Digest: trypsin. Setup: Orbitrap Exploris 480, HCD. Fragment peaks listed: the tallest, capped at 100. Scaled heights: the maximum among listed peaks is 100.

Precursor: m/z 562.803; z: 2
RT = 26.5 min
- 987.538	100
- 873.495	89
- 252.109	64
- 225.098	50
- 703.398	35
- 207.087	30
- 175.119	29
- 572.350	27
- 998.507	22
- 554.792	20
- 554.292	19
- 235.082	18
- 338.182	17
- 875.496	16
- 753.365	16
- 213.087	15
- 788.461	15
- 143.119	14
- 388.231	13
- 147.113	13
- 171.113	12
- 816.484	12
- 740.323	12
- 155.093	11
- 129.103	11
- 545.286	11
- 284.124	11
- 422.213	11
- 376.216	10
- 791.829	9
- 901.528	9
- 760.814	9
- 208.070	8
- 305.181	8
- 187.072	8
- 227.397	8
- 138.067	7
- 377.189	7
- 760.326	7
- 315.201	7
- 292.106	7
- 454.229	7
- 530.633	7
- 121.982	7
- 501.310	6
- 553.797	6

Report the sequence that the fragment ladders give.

The precursor m/z of 562.803 at charge 2+ translates to a neutral mass of 1123.591 Da.

From the C-terminus, the y series, with water plus one proton (19.018) as its origin:
y1 175.119: +156.101 = R
y 388.231: +213.112 = a gap (could be G + R, or N + V, in either order)
y 501.310: +113.079 = L/I
y 572.350: +71.040 = A
y 703.398: +131.048 = M
y 816.484: +113.086 = L/I
y 873.495: +57.011 = G
y 987.538: +114.043 = N
From the last y ion to the whole peptide (MH+): 137.06 = H

Start at 1.007 (a proton) and follow the b series from the N-terminus:
b2 252.109: +251.102 = a gap (could be H + N, in either order)
b4 422.213: +170.104 = a gap (could be A + V, or G + L/I, in either order)

These singly charged ions give only part of the sequence: HNGLMAL<213.112>R. Each L may be isoleucine.

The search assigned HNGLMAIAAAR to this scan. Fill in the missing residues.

213.112 = AAA (calculated 213.111)
The peptide's calculated mass is 1123.592 Da.

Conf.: near certain
Annotated peaks: 143.12 -> internal-GL-CO, 171.11 -> internal-GL, 175.12 -> y1, 235.08 -> b2-NH3, 252.11 -> b2, 292.11 -> b3-NH3, 388.23 -> y4, 422.21 -> b4, 501.31 -> y5, 553.80 -> precursor-H2O 2+, 554.29 -> precursor-NH3 2+, 554.79 -> precursor-NH3 2+ iso1, 572.35 -> y6, 703.40 -> y7, 816.48 -> y8, 873.50 -> y9, 987.54 -> y10